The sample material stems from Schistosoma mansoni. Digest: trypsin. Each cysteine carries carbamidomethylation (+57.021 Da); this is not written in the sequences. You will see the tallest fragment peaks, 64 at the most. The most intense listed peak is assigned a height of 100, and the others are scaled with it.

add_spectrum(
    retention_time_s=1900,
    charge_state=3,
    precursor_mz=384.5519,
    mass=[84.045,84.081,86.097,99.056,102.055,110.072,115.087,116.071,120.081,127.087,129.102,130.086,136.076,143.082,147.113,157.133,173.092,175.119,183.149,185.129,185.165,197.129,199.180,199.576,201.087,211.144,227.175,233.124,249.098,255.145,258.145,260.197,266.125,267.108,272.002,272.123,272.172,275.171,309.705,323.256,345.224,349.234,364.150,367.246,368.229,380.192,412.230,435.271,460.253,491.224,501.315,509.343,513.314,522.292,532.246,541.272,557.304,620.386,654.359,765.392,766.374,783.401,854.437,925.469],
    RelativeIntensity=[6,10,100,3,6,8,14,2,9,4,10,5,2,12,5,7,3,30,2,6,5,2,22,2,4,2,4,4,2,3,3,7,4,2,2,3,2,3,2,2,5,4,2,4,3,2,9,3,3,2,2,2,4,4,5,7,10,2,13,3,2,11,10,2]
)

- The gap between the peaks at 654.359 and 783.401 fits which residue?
  The difference is 129.042, which corresponds to glutamate (E), residue mass 129.043.

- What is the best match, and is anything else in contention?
  LLAAELEHQK
Confidence in the match: 0.99

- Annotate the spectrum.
  immonium L/I	86.097
a2	199.180
AA-CO internal	115.087
y5	654.359
AA internal	143.082
y6	783.401
y1-H2O	129.102
y7	854.437
immonium K-NH3	84.081
y3	412.230
immonium H	110.072
y4	541.272
LA-CO internal	157.133
immonium E	102.055
LA internal	185.129
immonium E-H2O	84.045
y1	147.113
y1-NH3	130.086
AE internal	201.087
b2	227.175
HQ internal	266.125
y2-NH3	258.145
AE-CO internal	173.092
y6-H2O	765.392
y2	275.171
AAE internal	272.123
LEH internal	380.192
y8	925.469
y6-NH3	766.374
EH internal	267.108
EH-H2O internal	249.098

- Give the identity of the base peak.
  m/z 86.097 is assigned as immonium L/I, that is, the immonium ion of leucine or isoleucine.